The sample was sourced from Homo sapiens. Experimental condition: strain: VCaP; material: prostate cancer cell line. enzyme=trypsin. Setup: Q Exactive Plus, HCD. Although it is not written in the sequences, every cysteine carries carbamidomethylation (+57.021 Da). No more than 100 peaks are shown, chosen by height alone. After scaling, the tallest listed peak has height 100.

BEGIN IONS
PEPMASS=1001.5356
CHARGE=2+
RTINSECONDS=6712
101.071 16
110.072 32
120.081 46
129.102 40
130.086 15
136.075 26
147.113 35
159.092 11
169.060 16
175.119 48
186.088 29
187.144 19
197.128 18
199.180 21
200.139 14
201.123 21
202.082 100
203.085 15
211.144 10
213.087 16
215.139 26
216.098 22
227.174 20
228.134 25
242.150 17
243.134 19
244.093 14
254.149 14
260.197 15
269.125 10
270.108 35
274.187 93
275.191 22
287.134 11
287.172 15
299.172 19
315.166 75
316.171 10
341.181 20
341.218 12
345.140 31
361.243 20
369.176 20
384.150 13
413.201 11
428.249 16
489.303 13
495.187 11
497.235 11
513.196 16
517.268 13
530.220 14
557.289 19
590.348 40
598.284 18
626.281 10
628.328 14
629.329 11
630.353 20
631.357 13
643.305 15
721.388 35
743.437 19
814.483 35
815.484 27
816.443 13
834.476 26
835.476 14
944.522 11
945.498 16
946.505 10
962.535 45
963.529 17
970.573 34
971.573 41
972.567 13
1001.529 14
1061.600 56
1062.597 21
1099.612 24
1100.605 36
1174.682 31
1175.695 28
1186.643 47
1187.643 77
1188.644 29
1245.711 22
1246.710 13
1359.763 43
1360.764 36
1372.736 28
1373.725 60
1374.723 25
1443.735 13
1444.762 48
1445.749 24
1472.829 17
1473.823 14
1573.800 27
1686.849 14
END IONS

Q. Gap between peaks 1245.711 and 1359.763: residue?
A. A gap of 114.052 fits asparagine (N), residue mass 114.043.

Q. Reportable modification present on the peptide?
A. None to report.

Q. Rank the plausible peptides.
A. GQTNEINALVQLMTQTLK
Match probability: 0.99

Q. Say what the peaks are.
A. [(101.071, "imm(Q)"), (129.102, "y1-18"), (130.086, "y1-17"), (147.113, "y1"), (169.060, "b2-17"), (186.088, "b2"), (260.197, "y2"), (269.125, "b3-18"), (270.108, "b3-17"), (287.134, "b3"), (299.172, "internal INA"), (341.218, "internal LVQ"), (345.140, "internal TNE"), (361.243, "y3"), (384.150, "b4-17"), (489.303, "y4"), (513.196, "b5-17"), (530.220, "b5"), (590.348, "y5"), (626.281, "b6-17"), (643.305, "b6"), (721.388, "y6"), (834.476, "y7"), (835.476, "y7 M+1"), (944.522, "y8-18"), (945.498, "y8-17"), (946.505, "y8-17 M+1"), (962.535, "y8"), (1001.529, "precursor^2+"), (1061.600, "y9"), (1062.597, "y9 M+1"), (1174.682, "y10"), (1175.695, "y10 M+1"), (1245.711, "y11"), (1246.710, "y11 M+1"), (1359.763, "y12"), (1360.764, "y12 M+1"), (1472.829, "y13"), (1473.823, "y13 M+1")]

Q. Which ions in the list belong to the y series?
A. y1, y2, y3, y4, y5, y6, y7, y8, y9, y10, y11, y12 and y13.

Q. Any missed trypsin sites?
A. It has none.